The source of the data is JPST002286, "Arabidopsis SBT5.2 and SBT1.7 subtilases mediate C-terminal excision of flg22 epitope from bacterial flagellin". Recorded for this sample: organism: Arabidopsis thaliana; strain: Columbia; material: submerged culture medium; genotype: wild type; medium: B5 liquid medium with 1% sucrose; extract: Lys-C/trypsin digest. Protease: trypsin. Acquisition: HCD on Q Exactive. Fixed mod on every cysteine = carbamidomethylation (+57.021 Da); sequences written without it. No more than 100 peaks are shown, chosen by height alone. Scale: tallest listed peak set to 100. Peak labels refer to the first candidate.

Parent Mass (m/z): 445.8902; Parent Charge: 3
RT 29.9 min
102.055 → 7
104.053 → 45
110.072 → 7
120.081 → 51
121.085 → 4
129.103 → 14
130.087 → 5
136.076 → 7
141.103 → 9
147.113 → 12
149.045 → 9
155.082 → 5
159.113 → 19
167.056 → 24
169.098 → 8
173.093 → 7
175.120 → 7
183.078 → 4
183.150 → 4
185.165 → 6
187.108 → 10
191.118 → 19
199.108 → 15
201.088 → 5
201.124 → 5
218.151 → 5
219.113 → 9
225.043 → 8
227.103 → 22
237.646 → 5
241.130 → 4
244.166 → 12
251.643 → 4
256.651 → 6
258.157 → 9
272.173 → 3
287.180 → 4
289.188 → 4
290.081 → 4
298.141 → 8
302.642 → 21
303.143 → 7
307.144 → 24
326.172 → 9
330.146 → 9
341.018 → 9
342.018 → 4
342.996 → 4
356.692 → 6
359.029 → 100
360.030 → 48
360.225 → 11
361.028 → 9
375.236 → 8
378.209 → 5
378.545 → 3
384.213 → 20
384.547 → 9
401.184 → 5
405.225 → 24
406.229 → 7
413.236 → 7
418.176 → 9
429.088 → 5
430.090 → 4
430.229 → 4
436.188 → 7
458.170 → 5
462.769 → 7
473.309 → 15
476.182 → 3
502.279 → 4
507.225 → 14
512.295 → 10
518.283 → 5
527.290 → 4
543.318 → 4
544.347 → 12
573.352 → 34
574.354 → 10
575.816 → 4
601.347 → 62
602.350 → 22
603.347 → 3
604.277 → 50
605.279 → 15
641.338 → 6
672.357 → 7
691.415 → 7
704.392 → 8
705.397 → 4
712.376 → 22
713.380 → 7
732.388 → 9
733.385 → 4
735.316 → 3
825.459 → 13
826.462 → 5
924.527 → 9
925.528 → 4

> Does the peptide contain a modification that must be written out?
None to report.

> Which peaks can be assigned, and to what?
147.113 is y1, 307.144 is y2, 436.188 is y3, 507.225 is y4, 604.277 is y5, 302.642 is y5++, 735.316 is y6, 258.157 is b2, 405.225 is b3, 502.279 is b4, 251.643 is b4++, 601.347 is b5, 732.388 is b6, 129.103 is y1-H2O, 130.087 is y1-NH3, 418.176 is y3-H2O, 241.130 is b2-NH3, 573.352 is a5, 704.392 is a6, 298.141 is int PAE, 458.170 is int PAEC, 102.055 is imm(E), 104.053 is imm(M), 120.081 is imm(F), 121.085 is imm(F) isotope, 303.143 is y5++ isotope, 406.229 is b3 isotope, 574.354 is a5 isotope, 602.350 is b5 isotope, 605.279 is y5 isotope, 705.397 is a6 isotope, 733.385 is b6 isotope

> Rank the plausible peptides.
TRFPVMPAECK, 99%
Probable co-eluting peptide: VSPEVIAEHTVR [z=3] - 175.120 is y1, 187.108 is b2, 375.236 is y3, 512.295 is y4, 641.338 is y5, 712.376 is y6, 825.459 is y7, 924.527 is y8